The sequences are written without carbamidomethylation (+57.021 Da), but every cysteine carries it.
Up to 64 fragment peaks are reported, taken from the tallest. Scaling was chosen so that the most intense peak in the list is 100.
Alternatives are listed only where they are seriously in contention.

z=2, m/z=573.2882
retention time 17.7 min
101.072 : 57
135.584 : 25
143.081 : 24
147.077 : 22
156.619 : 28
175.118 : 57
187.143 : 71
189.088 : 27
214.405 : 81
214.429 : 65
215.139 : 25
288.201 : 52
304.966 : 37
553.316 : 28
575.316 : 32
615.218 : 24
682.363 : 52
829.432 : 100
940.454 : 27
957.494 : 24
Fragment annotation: 101.072 (Imm-Q) | 175.118 (y1) | 189.088 (b2) | 288.201 (y2) | 553.316 (y4) | 682.363 (y5) | 829.432 (y6) | 940.454 (y7-NH3) | 957.494 (y7)
Leading candidate: TSQFEQHLR
Conf.: very strong, 99%
Competing matches: none
PTMs: none | Elemental formula: C49H76N16O16 | Theoretical neutral mass: 1144.5625 Da | Precursor mass error: -0.6 ppm | Protein match: N5-carboxyaminoimidazole ribonucleotide synthase (purK, P9WHL9) | Position in protein: 299-307 | Precursor neutral mass: 1144.562 Da | Residues the ladder does not order: T1-S2, Q6-H7

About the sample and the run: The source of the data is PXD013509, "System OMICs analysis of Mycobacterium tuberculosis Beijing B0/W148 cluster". This one is from Mycobacterium tuberculosis. Proteins were subjected to digestion with trypsin. The instrument was Q Exactive.